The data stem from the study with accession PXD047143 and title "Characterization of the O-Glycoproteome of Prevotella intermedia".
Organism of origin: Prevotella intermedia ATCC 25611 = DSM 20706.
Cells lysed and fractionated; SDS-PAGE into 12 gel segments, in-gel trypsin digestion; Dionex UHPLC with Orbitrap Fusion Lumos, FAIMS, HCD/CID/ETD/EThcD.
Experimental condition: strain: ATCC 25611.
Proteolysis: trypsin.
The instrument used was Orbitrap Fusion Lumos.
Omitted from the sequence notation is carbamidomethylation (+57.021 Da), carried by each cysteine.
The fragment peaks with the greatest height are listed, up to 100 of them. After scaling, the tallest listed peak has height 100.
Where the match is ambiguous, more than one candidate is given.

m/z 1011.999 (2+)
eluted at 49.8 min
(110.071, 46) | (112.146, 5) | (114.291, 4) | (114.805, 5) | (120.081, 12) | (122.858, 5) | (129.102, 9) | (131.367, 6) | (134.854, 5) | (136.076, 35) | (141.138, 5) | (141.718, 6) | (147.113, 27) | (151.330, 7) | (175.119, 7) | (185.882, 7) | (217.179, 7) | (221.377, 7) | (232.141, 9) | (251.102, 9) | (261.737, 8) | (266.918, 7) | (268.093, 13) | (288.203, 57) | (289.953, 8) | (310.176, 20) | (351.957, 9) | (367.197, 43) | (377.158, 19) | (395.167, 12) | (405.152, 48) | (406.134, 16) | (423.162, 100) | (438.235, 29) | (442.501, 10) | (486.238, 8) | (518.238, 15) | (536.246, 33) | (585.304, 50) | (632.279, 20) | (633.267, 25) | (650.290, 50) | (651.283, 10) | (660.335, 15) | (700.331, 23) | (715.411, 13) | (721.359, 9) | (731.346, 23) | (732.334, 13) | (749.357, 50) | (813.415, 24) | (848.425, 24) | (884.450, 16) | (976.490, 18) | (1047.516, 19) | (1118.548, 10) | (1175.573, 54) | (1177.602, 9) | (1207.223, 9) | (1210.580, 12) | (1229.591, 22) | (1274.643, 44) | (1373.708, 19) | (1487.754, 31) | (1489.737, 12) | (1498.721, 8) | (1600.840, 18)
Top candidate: [+42.0106]-ENHLNVVGAYALDFAGYK
P(correct): 0.85
Alternative assignments: another sequence or form, 0.15
PTMs: acetylation on the N-terminus
Molecular formula: C93H135N23O28
Bond coverage: 15 of 17
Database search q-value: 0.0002
Identified fragments:
- y(1), 147.113
- y(2), 310.176
- y(3), 367.197
- y(4), 438.235
- y(5), 585.304
- y(6), 700.331
- y(7), 813.415
- y(8), 884.450
- y(9), 1047.516
- y(10), 1118.548
- y(11), 1175.573
- y(12), 1274.643
- y(13), 1373.708
- y(14), 1487.754
- y(15), 1600.840
- b(3), 423.162
- b(4), 536.246
- b(5), 650.290
- b(6), 749.357
- b(7), 848.425
- b(9), 976.490
- b(11), 1210.580
- y(1)-H2O, 129.102
- b(2)-H2O, 268.093
- b(3)-H2O, 405.152
- b(3)-NH3, 406.134
- b(4)-H2O, 518.238
- b(5)-H2O, 632.279
- b(5)-NH3, 633.267
- b(6)-H2O, 731.346
- b(6)-NH3, 732.334
- a(3), 395.167
- a(6), 721.359
- immonium H, 110.071
- immonium F, 120.081
- immonium Y, 136.076